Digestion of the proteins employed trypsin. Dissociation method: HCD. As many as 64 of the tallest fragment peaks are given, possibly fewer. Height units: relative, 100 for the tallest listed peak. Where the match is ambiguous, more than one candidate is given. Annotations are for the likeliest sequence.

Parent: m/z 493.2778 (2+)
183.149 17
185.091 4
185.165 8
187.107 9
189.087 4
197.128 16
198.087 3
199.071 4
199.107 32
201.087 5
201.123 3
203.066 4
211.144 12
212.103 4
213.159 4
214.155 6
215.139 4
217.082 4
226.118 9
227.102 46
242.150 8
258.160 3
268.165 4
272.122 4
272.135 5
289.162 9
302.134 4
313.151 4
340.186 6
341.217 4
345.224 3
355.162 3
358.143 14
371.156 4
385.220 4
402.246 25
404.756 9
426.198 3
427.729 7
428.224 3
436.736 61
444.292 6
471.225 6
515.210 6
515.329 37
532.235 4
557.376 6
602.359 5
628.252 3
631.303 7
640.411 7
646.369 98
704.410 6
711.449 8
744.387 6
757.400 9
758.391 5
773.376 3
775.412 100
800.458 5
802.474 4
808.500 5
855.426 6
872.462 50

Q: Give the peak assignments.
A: 289.162: y2 | 402.246: y3 | 515.329: y4 | 646.369: y5 | 775.412: y6 | 872.462: y7 | 436.736: y7^2 | 211.144: b2 | 340.186: b3 | 471.225: b4 | 272.135: y2-NH3 | 385.220: y3-NH3 | 757.400: y6-H2O | 758.391: y6-NH3 | 427.729: y7-H2O^2 | 428.224: y7-NH3^2 | 183.149: a2 | 199.107: PE-CO internal | 227.102: PE internal | 341.217: LLN internal | 358.143: PEM internal

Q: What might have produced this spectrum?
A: LPEMLLNR, 0.99

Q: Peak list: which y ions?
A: y2, y3, y4, y5, y6 and y7.

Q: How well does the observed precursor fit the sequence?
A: The calculated m/z is 493.2786, so the error is -1.6 ppm.

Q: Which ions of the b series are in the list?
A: b2, b3 and b4.

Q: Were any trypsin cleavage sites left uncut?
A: Zero.